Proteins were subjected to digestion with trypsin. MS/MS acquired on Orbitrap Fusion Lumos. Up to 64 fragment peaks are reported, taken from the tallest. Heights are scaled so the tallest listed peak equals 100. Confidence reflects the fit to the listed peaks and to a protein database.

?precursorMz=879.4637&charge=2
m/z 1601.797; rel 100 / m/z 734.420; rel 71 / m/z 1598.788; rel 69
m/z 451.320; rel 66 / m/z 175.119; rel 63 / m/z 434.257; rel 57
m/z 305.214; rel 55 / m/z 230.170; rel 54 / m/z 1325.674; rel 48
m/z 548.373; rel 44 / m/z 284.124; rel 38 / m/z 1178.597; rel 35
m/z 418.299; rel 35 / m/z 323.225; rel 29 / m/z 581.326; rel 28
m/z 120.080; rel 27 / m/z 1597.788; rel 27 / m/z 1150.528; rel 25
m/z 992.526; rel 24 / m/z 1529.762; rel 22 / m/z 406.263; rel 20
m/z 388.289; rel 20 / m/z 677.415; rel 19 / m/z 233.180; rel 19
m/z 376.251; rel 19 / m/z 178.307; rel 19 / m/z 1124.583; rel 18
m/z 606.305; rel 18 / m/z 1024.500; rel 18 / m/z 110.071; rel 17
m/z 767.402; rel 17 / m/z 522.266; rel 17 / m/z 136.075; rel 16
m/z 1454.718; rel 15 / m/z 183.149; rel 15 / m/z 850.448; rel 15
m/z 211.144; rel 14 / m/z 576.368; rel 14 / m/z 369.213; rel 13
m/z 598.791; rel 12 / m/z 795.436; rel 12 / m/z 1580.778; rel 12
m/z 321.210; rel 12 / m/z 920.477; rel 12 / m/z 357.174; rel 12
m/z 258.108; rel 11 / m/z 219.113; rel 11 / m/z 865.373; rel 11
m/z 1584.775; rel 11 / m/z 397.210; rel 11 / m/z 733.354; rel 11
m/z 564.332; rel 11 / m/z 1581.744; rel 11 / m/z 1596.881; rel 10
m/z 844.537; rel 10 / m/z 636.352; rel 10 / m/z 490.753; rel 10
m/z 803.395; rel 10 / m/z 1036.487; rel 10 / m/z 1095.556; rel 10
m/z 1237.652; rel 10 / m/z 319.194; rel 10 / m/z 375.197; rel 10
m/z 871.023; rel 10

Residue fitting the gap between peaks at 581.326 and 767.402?
The step is 186.076; tryptophan (W) has residue mass 186.079 and matches it.

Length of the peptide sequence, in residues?
12 residues long.

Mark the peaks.
175.119  y1
375.197  y3
522.266  y4
734.420  y6
920.477  y8
434.257  b1
581.326  b2
767.402  b3
1024.500  b6
406.263  a1
258.108  internal AAD
357.174  internal AADV
120.080  Imm-F
305.214  whole tag

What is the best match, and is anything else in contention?
[TMTpro]-EFWAADVIFAER (99%)

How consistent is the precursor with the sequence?
Since the calculated m/z is 879.4627, the error works out to +1.1 ppm.

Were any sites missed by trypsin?
None present.

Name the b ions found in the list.
b1, b2, b3 and b6.

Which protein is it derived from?
Histone-lysine N-methyltransferase Smyd1 (Smyd1, P97443), residues 26 to 37.